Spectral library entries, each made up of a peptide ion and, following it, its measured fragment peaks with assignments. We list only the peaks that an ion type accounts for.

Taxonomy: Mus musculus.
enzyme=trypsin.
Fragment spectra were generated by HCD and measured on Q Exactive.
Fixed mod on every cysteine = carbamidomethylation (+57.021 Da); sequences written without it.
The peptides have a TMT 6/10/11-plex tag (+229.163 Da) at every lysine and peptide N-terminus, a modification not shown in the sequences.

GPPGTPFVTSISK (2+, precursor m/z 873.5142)
(230.1703, 100) tag ion
(287.1917, 49) b_1+
(639.3665, 40) b_5+
(1107.6614, 38) y_8+
(463.3079, 37) y_2+
(764.4718, 34) y_5+
(611.3715, 29) a_5+
(730.4214, 28) y_12++
(376.2756, 26) y_1+
(663.4241, 18) y_4+
(538.3189, 16) b_4+
(259.1967, 16) a_1+
(384.2445, 15) b_2+
(883.4873, 14) b_7+
(863.5399, 11) y_6+
(353.1823, 11) internal PPGT
(1459.8342, 10) y_12+
(245.1286, 10) internal PF
(1362.7875, 10) y_11+
(576.3918, 9) y_3+
(982.5576, 8) b_8+
(855.4929, 8) a_7+
(1170.6349, 8) b_10+
(1265.7258, 7) y_10+
(217.1336, 7) internal PF-CO
(344.1967, 6) internal PFV
(954.5620, 6) a_8+
(621.3538, 6) b_5-H2O+
(445.2450, 5) internal TPFV
(721.4153, 5) y_12-H2O++
(597.3027, 4) internal PPGTPF
(256.1289, 4) internal PGT
(1208.7053, 3) y_9+
(155.0816, 3) internal PG
(864.5068, 3) p-H2O++
(681.8958, 3) y_11++
(1083.6025, 3) b_9+
(1010.6057, 3) y_7+
(1283.7164, 3) b_11+
(120.0811, 3) F immonium
(1089.6493, 3) y_8-H2O+
(510.3236, 3) a_4+
(453.3021, 3) a_3+
(252.1344, 2) internal PPG
(195.1129, 2) internal PP
(1441.8260, 2) y_12-H2O+
(1152.6246, 1) b_10-H2O+
(481.2967, 1) b_3+
(1142.6447, 1) a_10+
(1255.7258, 1) a_11+
(356.2494, 1) a_2+
(645.4144, 1) y_4-H2O+
Confidence: 99%

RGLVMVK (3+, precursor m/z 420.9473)
(376.2758, 100) y_1+
(230.1704, 86) tag ion
(475.3444, 60) y_2+
(539.3508, 52) b_3-NH3+
(638.4191, 37) b_4-NH3+
(606.3851, 33) y_3+
(104.0534, 29) M immonium
(426.2664, 25) b_2-NH3+
(393.7465, 21) b_5++
(655.4451, 19) b_4+
(786.4863, 15) b_5+
(627.4503, 12) a_4+
(769.4594, 11) b_5-NH3+
(278.6922, 11) b_3++
(328.2264, 11) b_4++
(222.1502, 11) b_2++
(758.4912, 11) a_5+
(203.1215, 10) internal VM-CO
(857.5610, 9) a_6+
(556.3773, 9) b_3+
(528.3826, 8) a_3+
(193.6395, 8) b_1++
(705.4534, 7) y_4+
(386.2716, 4) b_1+
(885.5531, 4) b_6+
(443.2810, 3) b_6++
(875.5569, 3) y_6+
(112.0873, 3) R-NH3 immonium
(359.2492, 3) y_1-NH3+
(231.1163, 3) internal VM
Confidence: 98%

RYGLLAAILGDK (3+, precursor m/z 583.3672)
(548.3243, 100) y_3+
(376.2756, 97) y_1+
(487.8027, 70) b_7++
(230.1702, 65) tag ion
(661.4081, 63) y_4+
(452.2840, 60) b_6++
(974.5984, 37) b_7+
(946.6030, 36) a_7+
(416.7651, 25) b_5++
(903.5612, 21) b_6+
(702.4137, 20) b_4-NH3+
(136.0758, 18) Y immonium
(491.3026, 17) y_2+
(544.3443, 17) b_8++
(1059.6876, 17) a_8+
(815.4971, 15) b_5-NH3+
(886.5338, 13) b_6-NH3+
(875.5662, 13) a_6+
(589.3297, 11) b_3-NH3+
(774.4924, 10) y_5+
(832.5220, 9) b_5+
(719.4407, 8) b_4+
(957.5726, 8) b_7-NH3+
(804.5287, 7) a_5+
(1087.6843, 7) b_8+
(691.4455, 6) a_4+
(360.2230, 6) b_4++
(157.1337, 6) internal LA-CO
(185.1285, 5) internal LA
(845.5291, 5) y_6+
(386.2713, 4) b_1+
(303.6817, 4) b_3++
(916.5658, 3) y_7+
(171.1128, 3) internal GL
(600.8873, 3) b_9++
(193.6393, 3) b_1++
Confidence: 99%

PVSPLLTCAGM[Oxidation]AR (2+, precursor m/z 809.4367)
(777.4372, 100) p-CH4SO++
(230.1703, 80) tag ion
(426.2913, 28) b_2+
(513.3237, 27) b_3+
(398.2966, 25) a_2+
(1041.5513, 25) y_10-CH4SO+
(723.4603, 21) b_5+
(1128.5834, 19) y_11-CH4SO+
(175.1191, 18) y_1+
(836.5441, 12) b_6+
(246.1561, 10) y_2+
(485.3288, 9) a_3+
(937.5930, 8) b_7+
(158.0926, 7) y_1-NH3+
(1227.6484, 7) y_12-CH4SO+
(718.3301, 5) y_7-CH4SO+
(229.1297, 5) y_2-NH3+
(695.4650, 5) a_5+
(495.3133, 4) b_3-H2O+
(112.0873, 4) R-NH3 immonium
(831.4146, 4) y_8-CH4SO+
(1097.6227, 3) b_8+
(457.2520, 3) y_5-CH4SO+
(386.2147, 3) y_4-CH4SO+
(133.0431, 3) C(cam) immonium
(327.2232, 3) b_1+
(289.0967, 3) internal CAG
(617.2824, 3) y_6-CH4SO+
(944.4985, 2) y_9-CH4SO+
(1226.6862, 2) b_10+ iso1
(1225.6794, 2) b_10+
(298.1762, 2) internal SPL
(1308.7184, 2) b_11-CH4SO+
(919.5809, 2) b_7-H2O+
(1168.6583, 2) b_9+
(1105.5490, 2) y_10+
(1069.6283, 2) a_8+
(390.1441, 2) internal TCAG
Confidence: 99%

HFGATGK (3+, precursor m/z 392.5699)
(230.1704, 100) tag ion
(120.0811, 96) F immonium
(367.2292, 79) b_1+
(110.0717, 59) H immonium
(433.2973, 57) y_2+
(286.1632, 34) b_3++
(376.2759, 30) y_1+
(534.3453, 19) y_3+
(571.3194, 18) b_3+
(339.2343, 16) a_1+
(257.6524, 11) b_2++
(184.1183, 8) b_1++
(514.2983, 5) b_2+
(614.3613, 5) a_4+
(605.3818, 5) y_4+
(662.4033, 5) y_5+
(205.0972, 4) internal FG
(642.3558, 4) b_4+
(486.3037, 3) a_2+
(321.6819, 3) b_4++
(587.3720, 2) y_4-H2O+
(644.3936, 2) y_5-H2O+
(516.3347, 2) y_3-H2O+
(294.1895, 2) y_4-H2O++
(267.6763, 2) y_3++
Confidence: 95%

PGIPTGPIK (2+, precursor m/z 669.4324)
(841.5344, 100) y_6+
(230.1703, 81) tag ion
(469.3336, 72) a_3+
(384.2444, 67) b_2+
(497.3285, 64) b_3+
(376.2758, 45) y_1+
(643.4344, 30) y_4+
(586.4125, 17) y_3+
(744.4813, 12) y_5+
(752.4500, 8) b_6+
(695.4286, 6) b_5+
(823.5242, 5) y_6-H2O+
(466.2657, 5) internal PTGPI
(356.2495, 5) a_2+
(962.5879, 5) b_8+
(1011.6389, 2) y_8+
(934.5922, 2) a_8+
(155.0814, 2) internal GP
(199.1076, 1) internal PT
(421.2693, 1) y_6++
Confidence: 99%